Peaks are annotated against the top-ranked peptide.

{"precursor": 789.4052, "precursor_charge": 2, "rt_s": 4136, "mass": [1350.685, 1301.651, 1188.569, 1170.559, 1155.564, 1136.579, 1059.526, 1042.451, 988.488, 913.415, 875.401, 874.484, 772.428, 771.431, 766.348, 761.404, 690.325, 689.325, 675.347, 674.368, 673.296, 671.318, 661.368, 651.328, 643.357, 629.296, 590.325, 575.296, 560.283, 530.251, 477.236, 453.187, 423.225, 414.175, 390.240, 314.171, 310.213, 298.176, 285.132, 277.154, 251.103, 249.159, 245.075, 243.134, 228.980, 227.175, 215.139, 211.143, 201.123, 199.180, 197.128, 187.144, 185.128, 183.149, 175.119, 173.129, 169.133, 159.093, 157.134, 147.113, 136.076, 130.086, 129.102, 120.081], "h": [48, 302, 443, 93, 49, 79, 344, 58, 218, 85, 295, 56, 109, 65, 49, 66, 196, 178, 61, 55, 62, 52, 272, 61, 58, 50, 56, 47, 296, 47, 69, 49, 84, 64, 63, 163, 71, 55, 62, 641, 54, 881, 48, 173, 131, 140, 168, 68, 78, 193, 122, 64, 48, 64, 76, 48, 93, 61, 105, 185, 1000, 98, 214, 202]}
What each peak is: {"y1 +K": 147.113, "y3 +FE": 423.225, "y4 +H": 560.283, "y5 +E": 689.325, "y6 +W": 875.401, "y7 +L": 988.488, "y8 +A": 1059.526, "y9 +E": 1188.569, "y10 +I": 1301.651, "y10++": 651.328, "b2 +YL": 277.154, "b3 +I": 390.240, "y1-H2O": 129.102, "y1-NH3": 130.086, "y5-H2O": 671.318, "y9-H2O": 1170.559, "a2": 249.159, "int AL-CO": 157.134, "int AL": 185.128, "int LI-CO": 199.180, "int IE-CO": 215.139, "int LI": 227.175, "int IE": 243.134, "int HF": 285.132, "int IEA": 314.171, "int EHF": 414.175, "int WEH": 453.187, "immonium F": 120.081, "immonium Y": 136.076, "immonium W": 159.093}
Plausible peptides: {"YLIEALWEHFEK": "99%"}
Monoisotopic mass: 1576.7926 Da; Precursor mass error: +2.1 ppm; Intensity explained: 73%; Backbone bonds with an ion: 9 of 11; Precursor neutral mass: 1576.796 Da

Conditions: The sample: organism: Metallosphaera javensis and Candidatus Micrarchaeota ARM-1; material: whole cells; treatment: co-culture with symbiont ARM-1. Proteolysis was carried out with trypsin. Instrument: Orbitrap Exploris 480, HCD.